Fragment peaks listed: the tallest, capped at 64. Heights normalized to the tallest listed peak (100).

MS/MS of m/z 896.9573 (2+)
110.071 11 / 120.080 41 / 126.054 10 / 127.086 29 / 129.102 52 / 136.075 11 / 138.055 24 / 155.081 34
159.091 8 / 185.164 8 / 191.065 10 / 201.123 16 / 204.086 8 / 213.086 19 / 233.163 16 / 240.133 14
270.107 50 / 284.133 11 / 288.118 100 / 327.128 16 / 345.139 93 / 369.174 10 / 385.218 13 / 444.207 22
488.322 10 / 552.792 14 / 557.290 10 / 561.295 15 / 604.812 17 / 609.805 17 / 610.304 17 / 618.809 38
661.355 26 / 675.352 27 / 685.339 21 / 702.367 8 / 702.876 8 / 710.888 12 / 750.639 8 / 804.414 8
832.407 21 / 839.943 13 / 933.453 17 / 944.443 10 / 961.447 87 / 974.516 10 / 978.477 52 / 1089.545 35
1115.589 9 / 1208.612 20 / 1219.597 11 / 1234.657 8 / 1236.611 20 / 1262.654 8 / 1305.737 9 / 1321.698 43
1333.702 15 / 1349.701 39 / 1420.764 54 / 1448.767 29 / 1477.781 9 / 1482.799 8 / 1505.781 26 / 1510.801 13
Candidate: DIRWNFEKFLVGPDG
Certainty: 99%
PTMs: none; Monoisotopic mass: 1791.8944 Da; Mass error: +3.1 ppm; Bonds covered: 10 of 14; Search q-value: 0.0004
Assigned peaks: 120.080 -> F immonium, 127.086 -> internal GP-CO, 155.081 -> internal GP, 159.091 -> W immonium, 191.065 -> y_2+, 201.123 -> a_2+, 213.086 -> internal PD, 270.107 -> y_3-H2O+, 288.118 -> y_3+, 327.128 -> y_4-H2O+, 345.139 -> y_4+, 369.174 -> internal VGPD, 385.218 -> b_3+, 444.207 -> y_5+, 488.322 -> internal KFLV, 557.290 -> y_6+, 609.805 -> b_9-H2O++, 610.304 -> b_9-H2O++ M+1, 618.809 -> b_9++, 675.352 -> b_10++, 685.339 -> b_5+, 804.414 -> a_6+, 832.407 -> b_6+, 933.453 -> a_7+, 961.447 -> b_7+, 1089.545 -> b_8+, 1208.612 -> a_9+, 1236.611 -> b_9+, 1321.698 -> a_10+, 1349.701 -> b_10+, 1420.764 -> a_11+, 1448.767 -> b_11+, 1477.781 -> a_12+, 1505.781 -> b_12+

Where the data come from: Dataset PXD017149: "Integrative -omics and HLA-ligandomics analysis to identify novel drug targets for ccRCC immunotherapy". The sample was prepared from Homo sapiens. Sample conditions: material: tumor tissue; clinical group: clear cell renal cell carcinoma; extract: HLA class II peptides (Tü39 and L243 immunoprecipitation). The spectra come from peptides that were not subjected to protease digestion. Instrument: LTQ Orbitrap, HCD.